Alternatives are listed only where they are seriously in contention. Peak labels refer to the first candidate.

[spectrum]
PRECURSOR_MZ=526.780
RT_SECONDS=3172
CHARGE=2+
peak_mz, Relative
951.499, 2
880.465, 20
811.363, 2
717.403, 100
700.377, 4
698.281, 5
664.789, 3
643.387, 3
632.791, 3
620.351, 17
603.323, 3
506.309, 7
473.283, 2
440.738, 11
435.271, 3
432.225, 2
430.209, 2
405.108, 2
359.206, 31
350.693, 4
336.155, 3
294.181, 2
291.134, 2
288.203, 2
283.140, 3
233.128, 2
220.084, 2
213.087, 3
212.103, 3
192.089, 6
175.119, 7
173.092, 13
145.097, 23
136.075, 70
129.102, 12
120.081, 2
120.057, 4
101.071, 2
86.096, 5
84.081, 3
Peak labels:
| m/z | ion |
|---|---|
| 175.119 | y1 |
| 288.203 | y2 |
| 435.271 | y3 |
| 506.309 | y4 |
| 620.351 | y5 |
| 717.403 | y6 |
| 359.206 | y6++ |
| 880.465 | y7 |
| 440.738 | y7++ |
| 951.499 | y8 |
| 173.092 | b2 |
| 336.155 | b3 |
| 603.323 | y5-NH3 |
| 700.377 | y6-NH3 |
| 350.693 | y6-NH3++ |
| 432.225 | y7-NH3++ |
| 145.097 | a2 |
| 212.103 | internal-PN |
| 283.140 | internal-PNA |
| 430.209 | internal-PNAF |
| 86.096 | imm L/I |
| 120.081 | imm F |
| 136.075 | imm Y |
Suggested sequence: TAYPNAFIR - near certain
Elemental formula: C49H73N13O13
Calculated monoisotopic mass: 1051.5451 Da
Explained intensity: 85%
Bonds covered: 8 of 8
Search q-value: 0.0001
Protein's organism: Pisum sativum
Measured neutral mass: 1051.545 Da
Stretches of unproven order: none

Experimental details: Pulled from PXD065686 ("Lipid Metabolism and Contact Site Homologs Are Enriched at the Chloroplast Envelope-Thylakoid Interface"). The sample was taken from Lathyrus oleraceus. Recorded for this sample: material: chloroplast membrane fraction; extract: sucrose gradient membrane fraction, in-gel tryptic digest. Protease for the digest: trypsin. Data were collected on Orbitrap Eclipse.